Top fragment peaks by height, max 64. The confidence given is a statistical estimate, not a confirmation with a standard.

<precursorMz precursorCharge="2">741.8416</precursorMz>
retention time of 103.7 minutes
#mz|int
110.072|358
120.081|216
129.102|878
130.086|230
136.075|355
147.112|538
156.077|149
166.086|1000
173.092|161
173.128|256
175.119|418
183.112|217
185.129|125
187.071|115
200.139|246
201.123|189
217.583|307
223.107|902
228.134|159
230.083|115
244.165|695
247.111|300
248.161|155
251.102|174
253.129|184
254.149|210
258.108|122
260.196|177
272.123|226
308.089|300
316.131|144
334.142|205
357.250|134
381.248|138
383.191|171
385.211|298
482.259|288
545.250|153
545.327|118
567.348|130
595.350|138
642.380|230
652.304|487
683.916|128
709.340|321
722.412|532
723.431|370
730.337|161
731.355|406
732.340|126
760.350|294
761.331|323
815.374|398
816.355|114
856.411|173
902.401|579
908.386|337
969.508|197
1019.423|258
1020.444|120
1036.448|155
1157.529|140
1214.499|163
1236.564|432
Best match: VM[+15.9949]SLQFSEC[+57.0215]HTK
P(correct): 0.99
Other possibilities: none found
Mods: oxidation on M2 and carbamidomethylation on C9
Elemental formula: C62H99N17O21S2
Monoisotopic mass: 1481.6643 Da
Precursor error: +2.9 ppm
Observed mass: 1481.669 Da
Residues whose order the peaks leave open: V1-M2, F6-E8, C9-H10
Fragment annotation: 129.102 y1-H2O; 147.112 y1; 1236.564 y10; 110.072 imm(H); 908.386 y7; 247.111 b2; 1019.423 y8-NH3; 130.086 y1-NH3; 183.112 b2-CH4SO; 120.081 imm(F); 334.142 b3; 248.161 y2; 1036.448 y8; 545.250 y4; 316.131 b3-H2O

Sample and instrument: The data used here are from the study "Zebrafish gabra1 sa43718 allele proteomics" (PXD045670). The biological source of the sample is Danio rerio. Recorded for this sample: material: whole brain homogenate. Digested with trypsin. Which instrument? Q Exactive.